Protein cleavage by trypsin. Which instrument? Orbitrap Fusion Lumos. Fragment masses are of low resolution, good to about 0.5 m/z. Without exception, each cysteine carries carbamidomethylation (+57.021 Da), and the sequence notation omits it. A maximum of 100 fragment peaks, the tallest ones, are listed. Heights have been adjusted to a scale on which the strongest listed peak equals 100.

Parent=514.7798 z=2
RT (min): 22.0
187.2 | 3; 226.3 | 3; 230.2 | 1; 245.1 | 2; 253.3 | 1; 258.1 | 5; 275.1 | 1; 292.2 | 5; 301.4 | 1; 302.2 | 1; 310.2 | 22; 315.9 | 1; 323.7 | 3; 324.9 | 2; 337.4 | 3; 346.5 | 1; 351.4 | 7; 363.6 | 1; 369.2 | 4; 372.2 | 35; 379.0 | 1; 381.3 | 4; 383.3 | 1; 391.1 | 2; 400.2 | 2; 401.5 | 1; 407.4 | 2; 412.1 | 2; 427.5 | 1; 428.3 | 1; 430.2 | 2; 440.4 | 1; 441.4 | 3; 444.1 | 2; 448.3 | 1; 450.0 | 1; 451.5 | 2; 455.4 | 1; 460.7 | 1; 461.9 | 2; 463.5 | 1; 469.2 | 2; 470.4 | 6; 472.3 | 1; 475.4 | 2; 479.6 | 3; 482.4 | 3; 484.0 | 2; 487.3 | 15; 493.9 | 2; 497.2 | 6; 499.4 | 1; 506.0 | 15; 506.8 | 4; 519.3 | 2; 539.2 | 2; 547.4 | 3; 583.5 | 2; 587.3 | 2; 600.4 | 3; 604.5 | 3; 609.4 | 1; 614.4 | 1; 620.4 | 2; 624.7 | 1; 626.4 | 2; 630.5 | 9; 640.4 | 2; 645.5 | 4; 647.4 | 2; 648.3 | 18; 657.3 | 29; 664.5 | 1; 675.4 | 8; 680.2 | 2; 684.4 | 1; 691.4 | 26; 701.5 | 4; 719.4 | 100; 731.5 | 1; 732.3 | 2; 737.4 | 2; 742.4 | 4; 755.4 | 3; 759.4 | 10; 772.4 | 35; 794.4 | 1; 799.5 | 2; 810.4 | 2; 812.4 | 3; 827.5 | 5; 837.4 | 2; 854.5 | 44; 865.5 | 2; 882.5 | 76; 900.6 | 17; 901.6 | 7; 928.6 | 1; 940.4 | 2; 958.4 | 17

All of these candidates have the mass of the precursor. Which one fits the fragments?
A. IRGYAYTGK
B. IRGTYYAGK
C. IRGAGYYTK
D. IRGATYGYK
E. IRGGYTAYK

The peptide is IRGGYTAYK (E).

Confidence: almost certain
Fragment ions:
- b7, 719.4
- b8, 882.5
- a8, 854.5
- a7, 691.4
- y2 or b3-NH3, 310.2
- b6, 648.3
- precursor-H2O++, 506.0
- y7, 759.4
- b6-H2O, 630.5
- y2-H2O, 292.2
- y5, 645.5
- b7-H2O, 701.5
- y7-NH3, 742.4
- y3, 381.3
- b5, 547.4
- y4, 482.4
- a5, 519.3
- a6, 620.4